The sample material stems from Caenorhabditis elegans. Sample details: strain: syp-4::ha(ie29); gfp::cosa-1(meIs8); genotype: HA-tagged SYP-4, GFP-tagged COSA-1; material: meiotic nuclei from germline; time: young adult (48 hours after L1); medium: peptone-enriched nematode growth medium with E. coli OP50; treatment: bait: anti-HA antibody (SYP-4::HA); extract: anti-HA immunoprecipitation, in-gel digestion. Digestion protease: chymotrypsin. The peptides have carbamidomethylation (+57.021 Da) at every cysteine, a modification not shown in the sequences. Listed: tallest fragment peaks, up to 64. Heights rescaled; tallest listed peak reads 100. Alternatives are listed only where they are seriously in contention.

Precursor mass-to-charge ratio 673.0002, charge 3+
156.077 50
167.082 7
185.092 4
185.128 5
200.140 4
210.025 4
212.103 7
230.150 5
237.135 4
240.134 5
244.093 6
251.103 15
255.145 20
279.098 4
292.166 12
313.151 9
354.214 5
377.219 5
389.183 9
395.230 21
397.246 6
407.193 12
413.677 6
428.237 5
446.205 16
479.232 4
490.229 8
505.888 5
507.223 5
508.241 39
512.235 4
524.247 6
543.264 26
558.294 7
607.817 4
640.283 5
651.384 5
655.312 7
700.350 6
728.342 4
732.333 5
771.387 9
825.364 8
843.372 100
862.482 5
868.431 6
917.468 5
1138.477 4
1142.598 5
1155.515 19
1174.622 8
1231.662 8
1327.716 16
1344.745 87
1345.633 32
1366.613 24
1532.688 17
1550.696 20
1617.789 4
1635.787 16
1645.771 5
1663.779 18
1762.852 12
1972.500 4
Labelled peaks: y1 +H = 156.077; y2 +V = 255.145; y3 +V = 354.214; y6 +PSI = 651.384; y8 +PN = 862.482; y11 +PTN = 1174.622; b3 +RRD = 428.237; b4 +D = 543.264; b6 +NA = 728.342; b7 +D = 843.372; b10 +PTN = 1155.515; b12 +PN = 1366.613; b13²⁺ +P = 732.333; b14 +S = 1550.696; b15 +I = 1663.779; b16 +V = 1762.852; y2-H2O = 237.135; b5-NH3 = 640.283; b7-H2O = 825.364; b7-NH3²⁺ = 413.677; b9-H2O²⁺ = 512.235; b14-H2O = 1532.688; b15-H2O = 1645.771; a6 = 700.350; a15 = 1635.787; int(PS-H2O) = 167.082; int(PS) = 185.092; int(NP) = 212.103; int(PTN) = 313.151; int(PSIV) = 397.246; int(PTNPN) = 524.247
What it could be:
- RRDDNADPTNPNPSIVVH - 99%
Calculated monoisotopic mass: 2015.9773 Da
Explained intensity: 53%
From protein: RRM domain-containing protein (hrpl-1, Q95QR5)
Position in protein: 18-35
Precursor neutral mass: 2015.979 Da
Cleavage: one end was not made by the enzyme